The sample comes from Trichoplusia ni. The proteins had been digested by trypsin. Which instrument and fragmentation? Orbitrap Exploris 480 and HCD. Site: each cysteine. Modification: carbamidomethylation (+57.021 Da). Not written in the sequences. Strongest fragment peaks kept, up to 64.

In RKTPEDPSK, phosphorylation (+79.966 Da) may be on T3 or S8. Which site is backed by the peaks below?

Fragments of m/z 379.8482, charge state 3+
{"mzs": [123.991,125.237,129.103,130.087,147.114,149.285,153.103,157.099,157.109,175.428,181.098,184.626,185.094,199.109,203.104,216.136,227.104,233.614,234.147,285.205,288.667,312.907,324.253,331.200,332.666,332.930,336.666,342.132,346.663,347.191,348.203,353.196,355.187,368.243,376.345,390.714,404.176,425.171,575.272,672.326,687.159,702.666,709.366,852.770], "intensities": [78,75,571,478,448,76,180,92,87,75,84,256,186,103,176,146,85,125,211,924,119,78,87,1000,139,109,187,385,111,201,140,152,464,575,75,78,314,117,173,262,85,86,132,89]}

The ion evidence from y3+ at 331.200, b6++ at 404.176 and y6+ at 672.326 matches a modified T3 and not a modification on S8. Position of the modification: T3. Written out: RKT[Phospho]PEDPSK.

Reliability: confident
Explained peaks: [(129.10, "y1-H2O+"), (130.09, "y1-NH3+"), (147.11, "y1+"), (157.10, "y3-H2O++"), (184.63, "b3-H3PO4++"), (185.09, "int(PS)"), (199.11, "int(PE-CO)"), (216.14, "y2-H2O+"), (227.10, "int(PE)"), (233.61, "b3++"), (234.15, "y2+"), (285.21, "b2+"), (331.20, "y3+"), (336.67, "y6++"), (342.13, "int(PED)"), (346.66, "b5++"), (347.19, "parent-H3PO4+++"), (355.19, "b6-H3PO4++"), (368.24, "b3-H3PO4+"), (404.18, "b6++"), (575.27, "y5+"), (672.33, "y6+"), (709.37, "b6-H3PO4+")]